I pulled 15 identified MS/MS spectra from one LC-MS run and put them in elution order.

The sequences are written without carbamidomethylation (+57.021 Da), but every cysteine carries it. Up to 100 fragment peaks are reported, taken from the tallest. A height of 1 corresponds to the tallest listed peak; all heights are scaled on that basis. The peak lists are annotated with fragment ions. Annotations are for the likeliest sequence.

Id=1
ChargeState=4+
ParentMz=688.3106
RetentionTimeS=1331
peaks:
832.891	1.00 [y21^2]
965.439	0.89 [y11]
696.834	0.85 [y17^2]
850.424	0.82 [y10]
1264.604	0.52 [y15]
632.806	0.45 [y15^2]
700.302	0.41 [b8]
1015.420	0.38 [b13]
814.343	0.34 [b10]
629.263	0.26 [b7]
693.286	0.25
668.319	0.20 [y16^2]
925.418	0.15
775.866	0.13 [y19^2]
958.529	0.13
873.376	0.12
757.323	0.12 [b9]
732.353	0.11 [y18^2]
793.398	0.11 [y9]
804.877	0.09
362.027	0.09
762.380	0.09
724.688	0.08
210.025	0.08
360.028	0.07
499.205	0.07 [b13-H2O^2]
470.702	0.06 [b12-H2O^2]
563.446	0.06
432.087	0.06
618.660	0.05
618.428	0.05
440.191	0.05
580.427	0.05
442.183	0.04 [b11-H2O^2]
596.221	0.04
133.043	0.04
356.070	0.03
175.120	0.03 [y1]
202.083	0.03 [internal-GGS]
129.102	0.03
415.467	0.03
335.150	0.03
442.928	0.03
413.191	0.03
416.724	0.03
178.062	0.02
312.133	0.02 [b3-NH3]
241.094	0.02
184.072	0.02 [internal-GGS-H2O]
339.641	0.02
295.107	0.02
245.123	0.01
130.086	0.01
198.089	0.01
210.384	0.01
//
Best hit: RGDGEGGAGGSGGAGGSAGAGGGKDGGGGGAFTAR, 90%
Formula: C106H168N42O45
Mass error: -0.6 ppm
Explained intensity: 79%
From protein: EF-hand domain-containing protein (CHLRE_08g375200v5, A0A2K3DHN4)
Precursor neutral mass: 2749.213 Da

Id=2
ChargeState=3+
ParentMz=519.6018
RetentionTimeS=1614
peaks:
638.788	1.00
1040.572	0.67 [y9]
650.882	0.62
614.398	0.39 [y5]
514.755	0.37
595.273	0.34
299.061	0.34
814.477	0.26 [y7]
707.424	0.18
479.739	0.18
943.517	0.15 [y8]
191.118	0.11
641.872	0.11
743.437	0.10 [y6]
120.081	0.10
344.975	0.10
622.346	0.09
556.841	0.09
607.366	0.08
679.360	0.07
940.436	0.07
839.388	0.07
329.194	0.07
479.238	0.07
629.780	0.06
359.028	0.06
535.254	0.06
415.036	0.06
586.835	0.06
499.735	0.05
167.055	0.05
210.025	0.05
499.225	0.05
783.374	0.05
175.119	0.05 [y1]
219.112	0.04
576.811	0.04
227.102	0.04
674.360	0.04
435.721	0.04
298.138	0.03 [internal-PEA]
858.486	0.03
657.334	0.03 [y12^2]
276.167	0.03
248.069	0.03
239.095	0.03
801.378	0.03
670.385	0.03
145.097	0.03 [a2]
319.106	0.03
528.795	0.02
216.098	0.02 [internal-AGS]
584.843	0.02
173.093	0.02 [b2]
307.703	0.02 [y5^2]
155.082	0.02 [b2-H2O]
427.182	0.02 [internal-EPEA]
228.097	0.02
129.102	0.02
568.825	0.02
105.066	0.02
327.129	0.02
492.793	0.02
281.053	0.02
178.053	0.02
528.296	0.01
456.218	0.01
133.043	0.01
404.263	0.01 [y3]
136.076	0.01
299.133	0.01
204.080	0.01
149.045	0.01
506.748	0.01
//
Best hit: ATAGSEPEAEPLTKR, 99%
Formula: C65H109N19O25
Mass error: -0.4 ppm
Explained intensity: 26%
Precursor neutral mass: 1555.784 Da

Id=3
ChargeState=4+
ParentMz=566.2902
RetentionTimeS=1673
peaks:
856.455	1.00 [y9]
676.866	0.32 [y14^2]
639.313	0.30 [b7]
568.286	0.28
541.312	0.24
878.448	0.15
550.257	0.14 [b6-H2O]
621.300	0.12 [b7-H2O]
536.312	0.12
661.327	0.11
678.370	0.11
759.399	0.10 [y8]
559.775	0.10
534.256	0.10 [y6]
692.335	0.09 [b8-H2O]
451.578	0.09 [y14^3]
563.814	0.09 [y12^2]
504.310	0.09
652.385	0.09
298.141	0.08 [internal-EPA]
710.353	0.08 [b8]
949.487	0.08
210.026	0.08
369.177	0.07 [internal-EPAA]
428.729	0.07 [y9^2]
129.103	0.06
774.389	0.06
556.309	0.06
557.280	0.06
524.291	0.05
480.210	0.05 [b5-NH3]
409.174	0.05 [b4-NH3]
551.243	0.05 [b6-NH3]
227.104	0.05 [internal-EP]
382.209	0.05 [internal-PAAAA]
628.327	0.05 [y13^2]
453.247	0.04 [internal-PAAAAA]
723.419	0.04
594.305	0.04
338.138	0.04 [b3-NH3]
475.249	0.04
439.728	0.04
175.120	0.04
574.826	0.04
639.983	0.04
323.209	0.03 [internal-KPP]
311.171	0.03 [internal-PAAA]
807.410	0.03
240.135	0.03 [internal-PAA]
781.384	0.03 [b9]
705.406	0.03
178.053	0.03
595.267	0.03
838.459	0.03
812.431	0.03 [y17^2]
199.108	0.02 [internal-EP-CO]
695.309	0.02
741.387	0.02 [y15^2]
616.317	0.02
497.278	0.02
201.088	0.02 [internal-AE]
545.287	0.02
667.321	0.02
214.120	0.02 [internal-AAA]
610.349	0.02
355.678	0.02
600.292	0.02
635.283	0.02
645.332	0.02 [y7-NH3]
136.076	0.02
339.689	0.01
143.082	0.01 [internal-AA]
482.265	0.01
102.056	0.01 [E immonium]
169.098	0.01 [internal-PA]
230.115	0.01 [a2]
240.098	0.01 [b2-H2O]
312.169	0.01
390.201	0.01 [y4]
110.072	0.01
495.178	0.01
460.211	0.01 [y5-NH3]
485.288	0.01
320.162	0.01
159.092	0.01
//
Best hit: QEPAAAAAAEPEAAKPPKGSGKAD, 90%
Formula: C96H156N28O35
Mass error: +1.3 ppm
Explained intensity: 58%
From protein: VOC domain-containing protein (CHLRE_07g325728v5, A0A2K3DJD6)
Precursor neutral mass: 2261.132 Da

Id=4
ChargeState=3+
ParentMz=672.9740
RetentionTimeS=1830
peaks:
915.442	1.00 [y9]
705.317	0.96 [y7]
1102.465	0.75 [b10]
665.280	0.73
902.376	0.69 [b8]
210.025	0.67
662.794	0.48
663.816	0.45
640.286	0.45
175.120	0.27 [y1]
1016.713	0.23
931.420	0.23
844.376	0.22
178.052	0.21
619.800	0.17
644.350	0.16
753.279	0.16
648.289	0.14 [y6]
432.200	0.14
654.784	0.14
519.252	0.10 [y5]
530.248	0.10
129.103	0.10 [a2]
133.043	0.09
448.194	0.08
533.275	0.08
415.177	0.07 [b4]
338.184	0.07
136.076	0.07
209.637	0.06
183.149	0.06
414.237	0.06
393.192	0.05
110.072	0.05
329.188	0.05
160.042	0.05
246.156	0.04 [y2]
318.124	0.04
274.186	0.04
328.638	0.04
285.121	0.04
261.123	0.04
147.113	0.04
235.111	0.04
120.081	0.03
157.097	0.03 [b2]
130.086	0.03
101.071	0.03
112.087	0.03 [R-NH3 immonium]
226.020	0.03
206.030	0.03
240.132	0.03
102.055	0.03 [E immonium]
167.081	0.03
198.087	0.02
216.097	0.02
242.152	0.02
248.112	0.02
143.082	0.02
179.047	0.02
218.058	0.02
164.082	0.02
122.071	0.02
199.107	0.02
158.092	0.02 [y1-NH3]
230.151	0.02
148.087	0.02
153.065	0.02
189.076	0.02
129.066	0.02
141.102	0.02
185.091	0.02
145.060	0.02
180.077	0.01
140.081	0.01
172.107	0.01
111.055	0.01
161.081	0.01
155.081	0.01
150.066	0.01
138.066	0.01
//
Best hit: GVEERSEDAEPIGEGSEAR, 99%
Formula: C80H129N25O36
Mass error: -1.5 ppm
Explained intensity: 40%
From protein: Seipin (CHLRE_17g723850v5, A0A2K3CQH2)
Precursor neutral mass: 2015.900 Da

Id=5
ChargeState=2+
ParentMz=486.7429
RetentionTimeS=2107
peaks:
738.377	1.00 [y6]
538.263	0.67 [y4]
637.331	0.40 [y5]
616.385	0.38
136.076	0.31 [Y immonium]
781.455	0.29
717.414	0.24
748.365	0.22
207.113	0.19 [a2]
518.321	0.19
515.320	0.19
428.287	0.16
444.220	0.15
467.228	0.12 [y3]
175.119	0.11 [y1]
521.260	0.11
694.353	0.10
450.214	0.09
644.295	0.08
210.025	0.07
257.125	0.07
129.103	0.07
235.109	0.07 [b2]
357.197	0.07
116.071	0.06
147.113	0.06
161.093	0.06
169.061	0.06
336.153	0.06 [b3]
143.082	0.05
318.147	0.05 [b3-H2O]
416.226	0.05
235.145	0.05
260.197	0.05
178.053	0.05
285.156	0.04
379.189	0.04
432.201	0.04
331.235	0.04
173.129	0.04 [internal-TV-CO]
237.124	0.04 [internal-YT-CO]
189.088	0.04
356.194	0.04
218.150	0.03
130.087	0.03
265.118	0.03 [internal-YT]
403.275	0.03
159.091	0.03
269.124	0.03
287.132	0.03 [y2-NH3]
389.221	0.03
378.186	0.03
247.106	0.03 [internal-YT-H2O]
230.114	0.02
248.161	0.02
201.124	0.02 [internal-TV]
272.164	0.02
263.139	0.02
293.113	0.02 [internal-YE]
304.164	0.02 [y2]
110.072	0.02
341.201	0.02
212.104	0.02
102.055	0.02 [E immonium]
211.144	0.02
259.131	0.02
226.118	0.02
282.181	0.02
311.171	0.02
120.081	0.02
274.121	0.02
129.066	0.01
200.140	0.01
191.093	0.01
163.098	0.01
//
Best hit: AYTVAYER, 99%
Formula: C44H65N11O14
Mass error: +0.0 ppm
Explained intensity: 46%
From protein: Uncharacterized protein (CHLRE_17g705900v5, A8IRD3)
Precursor neutral mass: 971.471 Da

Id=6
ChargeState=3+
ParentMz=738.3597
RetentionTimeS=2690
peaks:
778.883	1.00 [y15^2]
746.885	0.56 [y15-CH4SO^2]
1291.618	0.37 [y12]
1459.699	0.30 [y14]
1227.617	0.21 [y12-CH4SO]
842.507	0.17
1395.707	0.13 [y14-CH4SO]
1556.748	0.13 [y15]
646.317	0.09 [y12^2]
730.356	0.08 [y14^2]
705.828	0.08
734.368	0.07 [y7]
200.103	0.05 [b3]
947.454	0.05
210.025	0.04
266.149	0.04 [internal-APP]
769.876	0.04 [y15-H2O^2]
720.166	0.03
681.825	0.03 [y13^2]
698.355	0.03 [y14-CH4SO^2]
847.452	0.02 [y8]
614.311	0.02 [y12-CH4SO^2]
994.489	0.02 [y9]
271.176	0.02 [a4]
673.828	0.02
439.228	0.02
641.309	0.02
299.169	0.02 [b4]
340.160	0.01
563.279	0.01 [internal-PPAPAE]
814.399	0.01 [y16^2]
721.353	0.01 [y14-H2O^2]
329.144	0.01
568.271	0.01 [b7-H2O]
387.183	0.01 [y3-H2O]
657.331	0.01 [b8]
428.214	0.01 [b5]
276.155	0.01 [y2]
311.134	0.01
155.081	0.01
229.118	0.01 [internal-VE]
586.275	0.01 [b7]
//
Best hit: GAAVEASAPPAPAEM[+15.9949]LSGGKEEK, 99%
Formula: C93H153N25O35S
Mass error: -4.9 ppm
Explained intensity: 88%
From protein: BAP29/BAP31 transmembrane domain-containing protein (CHLRE_01g018600v5, A0A2K3E5Z9)
Precursor neutral mass: 2212.057 Da

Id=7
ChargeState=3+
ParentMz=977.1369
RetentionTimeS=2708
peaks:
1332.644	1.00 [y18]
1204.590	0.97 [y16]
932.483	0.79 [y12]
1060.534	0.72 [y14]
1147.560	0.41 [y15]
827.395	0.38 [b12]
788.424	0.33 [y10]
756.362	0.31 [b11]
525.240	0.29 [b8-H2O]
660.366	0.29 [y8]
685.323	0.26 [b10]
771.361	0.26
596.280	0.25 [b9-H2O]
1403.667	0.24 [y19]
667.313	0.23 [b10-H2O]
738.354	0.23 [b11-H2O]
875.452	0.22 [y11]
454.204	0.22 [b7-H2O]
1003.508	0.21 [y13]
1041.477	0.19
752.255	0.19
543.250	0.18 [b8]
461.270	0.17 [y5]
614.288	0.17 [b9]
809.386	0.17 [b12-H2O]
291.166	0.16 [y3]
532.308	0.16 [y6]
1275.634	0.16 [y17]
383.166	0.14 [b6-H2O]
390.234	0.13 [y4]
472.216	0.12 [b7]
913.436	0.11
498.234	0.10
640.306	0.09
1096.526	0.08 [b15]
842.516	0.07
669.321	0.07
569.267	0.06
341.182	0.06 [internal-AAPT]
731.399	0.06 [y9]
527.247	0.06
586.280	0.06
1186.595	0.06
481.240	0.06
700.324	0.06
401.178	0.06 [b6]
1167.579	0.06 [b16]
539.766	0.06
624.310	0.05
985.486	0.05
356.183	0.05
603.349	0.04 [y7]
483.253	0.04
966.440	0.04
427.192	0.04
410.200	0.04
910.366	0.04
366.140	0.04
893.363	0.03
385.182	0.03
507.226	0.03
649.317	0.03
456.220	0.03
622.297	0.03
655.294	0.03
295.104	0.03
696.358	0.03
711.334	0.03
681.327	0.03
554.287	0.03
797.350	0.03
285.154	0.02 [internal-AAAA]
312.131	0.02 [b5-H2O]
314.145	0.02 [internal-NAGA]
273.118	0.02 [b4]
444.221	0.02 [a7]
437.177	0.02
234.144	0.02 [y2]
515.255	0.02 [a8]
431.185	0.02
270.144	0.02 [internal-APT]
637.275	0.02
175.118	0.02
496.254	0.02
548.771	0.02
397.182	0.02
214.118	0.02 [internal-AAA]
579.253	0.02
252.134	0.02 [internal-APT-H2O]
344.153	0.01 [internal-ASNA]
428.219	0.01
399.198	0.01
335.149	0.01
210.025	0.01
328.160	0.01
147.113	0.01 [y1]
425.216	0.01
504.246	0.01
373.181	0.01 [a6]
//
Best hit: SAGGGAAAAAAAPTAASASNAGAGSGAGSGAGAAAVGSK, 99%
Formula: C116H193N41O48
Mass error: -1.1 ppm
Explained intensity: 79%
From protein: PPM-type phosphatase domain-containing protein (CHLRE_04g212300v5, A0A2K3DTX8)
Precursor neutral mass: 2928.389 Da

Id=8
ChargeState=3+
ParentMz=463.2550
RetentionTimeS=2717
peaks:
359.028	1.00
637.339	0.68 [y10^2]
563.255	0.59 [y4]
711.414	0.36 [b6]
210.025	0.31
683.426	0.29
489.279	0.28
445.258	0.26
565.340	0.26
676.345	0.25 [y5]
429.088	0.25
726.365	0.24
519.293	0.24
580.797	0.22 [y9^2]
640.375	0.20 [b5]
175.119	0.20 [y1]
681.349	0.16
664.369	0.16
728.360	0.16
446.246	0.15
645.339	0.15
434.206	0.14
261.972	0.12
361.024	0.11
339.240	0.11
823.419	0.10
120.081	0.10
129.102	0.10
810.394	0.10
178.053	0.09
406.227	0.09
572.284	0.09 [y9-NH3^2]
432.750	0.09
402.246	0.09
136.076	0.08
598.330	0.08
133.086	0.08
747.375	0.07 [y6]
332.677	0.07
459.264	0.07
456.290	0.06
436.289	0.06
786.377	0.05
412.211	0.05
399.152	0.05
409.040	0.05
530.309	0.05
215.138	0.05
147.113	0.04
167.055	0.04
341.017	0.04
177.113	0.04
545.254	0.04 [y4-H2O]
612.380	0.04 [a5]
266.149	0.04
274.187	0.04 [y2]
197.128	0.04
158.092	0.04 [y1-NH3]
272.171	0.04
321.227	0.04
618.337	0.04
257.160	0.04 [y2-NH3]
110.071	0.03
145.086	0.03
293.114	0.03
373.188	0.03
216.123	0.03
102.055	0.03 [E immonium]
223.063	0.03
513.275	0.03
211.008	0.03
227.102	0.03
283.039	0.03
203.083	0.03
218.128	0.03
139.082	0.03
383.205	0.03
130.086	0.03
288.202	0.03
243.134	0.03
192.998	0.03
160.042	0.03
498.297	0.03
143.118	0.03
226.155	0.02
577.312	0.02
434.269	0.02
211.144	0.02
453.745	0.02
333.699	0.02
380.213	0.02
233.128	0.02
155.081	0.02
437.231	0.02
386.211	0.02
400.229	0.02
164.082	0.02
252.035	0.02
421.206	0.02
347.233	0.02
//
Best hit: ILREQALECVR isolated at M+1, 90%
Formula: C58H103N19O18S
Explained intensity: 29%
Precursor neutral mass: 1386.743 Da (M+1 peak)

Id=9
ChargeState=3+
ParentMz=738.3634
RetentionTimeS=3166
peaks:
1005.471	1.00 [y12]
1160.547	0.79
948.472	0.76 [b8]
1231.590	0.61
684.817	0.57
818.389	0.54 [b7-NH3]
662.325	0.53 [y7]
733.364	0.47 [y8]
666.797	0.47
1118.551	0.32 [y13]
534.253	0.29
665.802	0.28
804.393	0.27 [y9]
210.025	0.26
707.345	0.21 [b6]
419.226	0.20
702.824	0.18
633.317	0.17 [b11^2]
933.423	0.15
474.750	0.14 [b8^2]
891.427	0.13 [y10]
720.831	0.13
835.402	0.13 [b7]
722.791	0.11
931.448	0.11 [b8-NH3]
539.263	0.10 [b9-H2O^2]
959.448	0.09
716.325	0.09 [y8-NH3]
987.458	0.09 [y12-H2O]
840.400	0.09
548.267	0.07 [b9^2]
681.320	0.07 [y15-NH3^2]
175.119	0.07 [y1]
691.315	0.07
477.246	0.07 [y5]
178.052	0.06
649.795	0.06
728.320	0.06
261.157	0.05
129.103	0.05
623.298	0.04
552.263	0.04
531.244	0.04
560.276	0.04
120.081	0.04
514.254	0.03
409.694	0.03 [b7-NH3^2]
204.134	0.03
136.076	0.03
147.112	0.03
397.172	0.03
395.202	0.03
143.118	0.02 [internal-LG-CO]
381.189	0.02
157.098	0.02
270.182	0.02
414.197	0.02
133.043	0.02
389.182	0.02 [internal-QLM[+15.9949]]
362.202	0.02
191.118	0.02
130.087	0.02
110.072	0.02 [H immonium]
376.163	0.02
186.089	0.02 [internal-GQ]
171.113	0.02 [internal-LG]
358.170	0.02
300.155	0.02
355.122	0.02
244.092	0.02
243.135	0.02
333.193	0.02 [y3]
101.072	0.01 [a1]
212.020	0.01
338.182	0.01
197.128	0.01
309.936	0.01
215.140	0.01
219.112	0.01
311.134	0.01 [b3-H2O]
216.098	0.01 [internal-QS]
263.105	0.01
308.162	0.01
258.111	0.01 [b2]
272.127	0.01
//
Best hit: QEAHLQQLM[+15.9949]LGGSAAGQSGSAR, 99%
Formula: C89H149N31O33S
Mass error: +1.3 ppm
Explained intensity: 51%
From protein: Peroxisomal membrane protein PEX14 (CHLRE_10g454025v5, A0A2K3DBE1)
Precursor neutral mass: 2212.068 Da

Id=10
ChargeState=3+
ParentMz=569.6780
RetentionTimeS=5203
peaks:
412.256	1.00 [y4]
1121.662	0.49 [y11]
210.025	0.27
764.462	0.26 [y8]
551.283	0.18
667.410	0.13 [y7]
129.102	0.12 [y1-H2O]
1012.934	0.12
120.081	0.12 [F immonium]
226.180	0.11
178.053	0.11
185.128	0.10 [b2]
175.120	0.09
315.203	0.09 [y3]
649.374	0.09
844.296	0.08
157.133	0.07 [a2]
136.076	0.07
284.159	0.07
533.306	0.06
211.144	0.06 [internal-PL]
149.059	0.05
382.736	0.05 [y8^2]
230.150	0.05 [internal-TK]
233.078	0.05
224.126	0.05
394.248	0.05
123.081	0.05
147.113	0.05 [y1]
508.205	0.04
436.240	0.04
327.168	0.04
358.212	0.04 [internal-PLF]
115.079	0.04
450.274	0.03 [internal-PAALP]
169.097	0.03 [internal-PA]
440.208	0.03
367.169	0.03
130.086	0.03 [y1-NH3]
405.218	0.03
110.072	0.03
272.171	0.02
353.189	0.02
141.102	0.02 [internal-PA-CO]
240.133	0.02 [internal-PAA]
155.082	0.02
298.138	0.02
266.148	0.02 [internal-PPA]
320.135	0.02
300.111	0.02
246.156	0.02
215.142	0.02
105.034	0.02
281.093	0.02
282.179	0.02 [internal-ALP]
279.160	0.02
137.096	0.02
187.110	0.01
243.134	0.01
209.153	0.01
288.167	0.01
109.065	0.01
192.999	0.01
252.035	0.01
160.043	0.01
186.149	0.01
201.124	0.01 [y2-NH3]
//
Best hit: IAATTKPLFPAALPPAK, 90%
Formula: C82H135N19O20
Mass error: -0.5 ppm
Explained intensity: 57%
Precursor neutral mass: 1706.012 Da

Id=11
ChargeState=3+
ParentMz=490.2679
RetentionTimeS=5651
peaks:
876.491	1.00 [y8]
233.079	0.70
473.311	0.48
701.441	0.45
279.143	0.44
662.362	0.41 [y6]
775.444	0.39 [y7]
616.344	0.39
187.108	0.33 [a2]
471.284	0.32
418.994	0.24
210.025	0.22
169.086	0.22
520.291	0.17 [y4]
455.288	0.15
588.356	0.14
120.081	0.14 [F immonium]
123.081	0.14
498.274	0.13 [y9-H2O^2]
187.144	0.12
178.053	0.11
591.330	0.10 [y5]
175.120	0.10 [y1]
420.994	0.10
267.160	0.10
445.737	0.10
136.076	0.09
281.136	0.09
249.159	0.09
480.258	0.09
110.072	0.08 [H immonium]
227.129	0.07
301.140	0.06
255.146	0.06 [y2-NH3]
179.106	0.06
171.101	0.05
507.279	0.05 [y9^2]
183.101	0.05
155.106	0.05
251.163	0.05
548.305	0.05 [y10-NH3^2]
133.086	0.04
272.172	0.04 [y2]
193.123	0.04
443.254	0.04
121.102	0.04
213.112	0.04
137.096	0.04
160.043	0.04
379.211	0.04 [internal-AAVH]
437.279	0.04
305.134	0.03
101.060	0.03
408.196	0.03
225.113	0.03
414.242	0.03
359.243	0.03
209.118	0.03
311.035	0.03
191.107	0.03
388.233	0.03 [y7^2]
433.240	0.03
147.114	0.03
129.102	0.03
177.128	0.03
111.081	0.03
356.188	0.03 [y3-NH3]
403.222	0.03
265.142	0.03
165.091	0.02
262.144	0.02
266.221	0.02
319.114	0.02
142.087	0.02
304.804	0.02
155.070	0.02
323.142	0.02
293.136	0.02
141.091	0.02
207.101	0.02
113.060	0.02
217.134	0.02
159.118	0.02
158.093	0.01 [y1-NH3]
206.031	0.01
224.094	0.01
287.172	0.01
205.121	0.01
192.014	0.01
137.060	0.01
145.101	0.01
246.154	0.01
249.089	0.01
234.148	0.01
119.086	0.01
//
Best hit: DVAAVHTLAAFTPR, 99%
Formula: C66H105N19O19
Mass error: -1.0 ppm
Explained intensity: 33%
From protein: 3-beta hydroxysteroid dehydrogenase/isomerase domain-containing protein (CHLRE_12g547800v5, A0A2K3D6E2)
Precursor neutral mass: 1467.782 Da

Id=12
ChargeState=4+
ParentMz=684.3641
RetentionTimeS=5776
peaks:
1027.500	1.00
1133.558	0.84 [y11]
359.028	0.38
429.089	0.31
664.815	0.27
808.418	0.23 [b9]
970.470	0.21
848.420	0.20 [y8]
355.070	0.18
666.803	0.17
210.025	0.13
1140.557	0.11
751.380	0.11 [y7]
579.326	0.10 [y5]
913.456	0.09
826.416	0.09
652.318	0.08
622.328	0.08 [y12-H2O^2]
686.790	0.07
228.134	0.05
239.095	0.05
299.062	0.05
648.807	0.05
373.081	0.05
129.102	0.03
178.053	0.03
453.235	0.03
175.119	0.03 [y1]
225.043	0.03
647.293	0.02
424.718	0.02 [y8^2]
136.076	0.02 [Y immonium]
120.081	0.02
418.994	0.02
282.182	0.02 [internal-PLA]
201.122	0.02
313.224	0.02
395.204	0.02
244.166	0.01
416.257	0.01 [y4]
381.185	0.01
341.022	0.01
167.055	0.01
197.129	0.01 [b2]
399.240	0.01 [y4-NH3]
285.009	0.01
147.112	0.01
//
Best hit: VPESGPLAGPPALVTSKPSTPGDYAAVR, 90%
Formula: C122H196N32O39
Mass error: -2.4 ppm
Explained intensity: 32%
From protein: Cytochrome c peroxidase, mitochondrial (CHLRE_09g401886v5, A0A2K3DF40)
Precursor neutral mass: 2733.427 Da
Probably mixed in: VGALGGSGFGSGVFR/2 at m/z 684.36, with b3 228.134, y8 826.416, y9 913.456, y10 970.470, y11 1027.500

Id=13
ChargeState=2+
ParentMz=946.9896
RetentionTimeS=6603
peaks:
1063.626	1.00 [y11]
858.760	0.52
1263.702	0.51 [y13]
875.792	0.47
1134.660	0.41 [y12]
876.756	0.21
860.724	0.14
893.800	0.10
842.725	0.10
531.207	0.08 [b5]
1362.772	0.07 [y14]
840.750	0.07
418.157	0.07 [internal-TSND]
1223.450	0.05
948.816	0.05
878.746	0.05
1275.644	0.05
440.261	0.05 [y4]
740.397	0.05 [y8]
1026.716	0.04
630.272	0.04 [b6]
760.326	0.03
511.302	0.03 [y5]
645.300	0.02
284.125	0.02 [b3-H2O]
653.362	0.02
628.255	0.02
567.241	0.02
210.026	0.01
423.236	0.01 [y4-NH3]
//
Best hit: [+42.0106]-ATSNDVEAPLLSAAAPAPR, 90%
Formula: C81H133N23O29
Mass error: +0.4 ppm
Explained intensity: 54%
From protein: Uncharacterized protein (CHLRE_02g107550v5, A8I3U7)
Precursor neutral mass: 1891.965 Da

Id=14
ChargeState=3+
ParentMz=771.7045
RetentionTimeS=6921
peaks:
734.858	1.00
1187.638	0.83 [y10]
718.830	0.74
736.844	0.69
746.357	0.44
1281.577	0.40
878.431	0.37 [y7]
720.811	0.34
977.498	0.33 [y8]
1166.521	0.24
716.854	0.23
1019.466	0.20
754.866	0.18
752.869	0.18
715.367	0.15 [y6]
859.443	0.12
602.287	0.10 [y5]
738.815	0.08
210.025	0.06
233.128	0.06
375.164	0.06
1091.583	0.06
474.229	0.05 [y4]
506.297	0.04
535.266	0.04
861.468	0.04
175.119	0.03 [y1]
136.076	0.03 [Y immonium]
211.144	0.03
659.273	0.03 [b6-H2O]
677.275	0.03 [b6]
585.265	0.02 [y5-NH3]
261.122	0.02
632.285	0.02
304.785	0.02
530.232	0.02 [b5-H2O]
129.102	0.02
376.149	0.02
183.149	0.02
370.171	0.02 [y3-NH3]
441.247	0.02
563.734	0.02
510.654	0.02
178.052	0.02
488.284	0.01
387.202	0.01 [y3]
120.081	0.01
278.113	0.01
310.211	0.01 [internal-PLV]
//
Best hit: EVTM[+15.9949]AEYNATPLVYLQSPDR, 90%
Formula: C101H157N25O35S
Mass error: -3.4 ppm
Explained intensity: 27%
From protein: Uncharacterized protein (CHLRE_12g499800v5, A0A2K3D3A4)
Precursor neutral mass: 2312.092 Da

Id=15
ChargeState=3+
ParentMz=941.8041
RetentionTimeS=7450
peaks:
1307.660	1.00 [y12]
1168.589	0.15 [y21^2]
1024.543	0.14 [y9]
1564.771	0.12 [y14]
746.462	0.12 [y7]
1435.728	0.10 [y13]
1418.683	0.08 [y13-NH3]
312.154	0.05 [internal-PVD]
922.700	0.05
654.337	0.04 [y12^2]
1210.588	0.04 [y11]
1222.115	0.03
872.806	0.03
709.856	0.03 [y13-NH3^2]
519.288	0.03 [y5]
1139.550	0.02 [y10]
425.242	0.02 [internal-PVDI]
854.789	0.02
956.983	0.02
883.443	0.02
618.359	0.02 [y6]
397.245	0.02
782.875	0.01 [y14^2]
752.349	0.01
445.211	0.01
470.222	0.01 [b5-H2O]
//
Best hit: VATSEPVDIFSLEQPADYDKVSVTGR, 90%
Formula: C124H195N31O44
Mass error: -2.5 ppm
Explained intensity: 90%
From protein: SURF1-like protein (CHLRE_16g664700v5, A8JF96)
Precursor neutral mass: 2822.390 Da

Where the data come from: The sample was sourced from Chlamydomonas reinhardtii. Recorded for this sample: material: isolated lipid droplets; treatment: nitrogen starvation; genotype: abhd1-1 knockout. Protease used: trypsin. Instrument of acquisition: Q Exactive HF.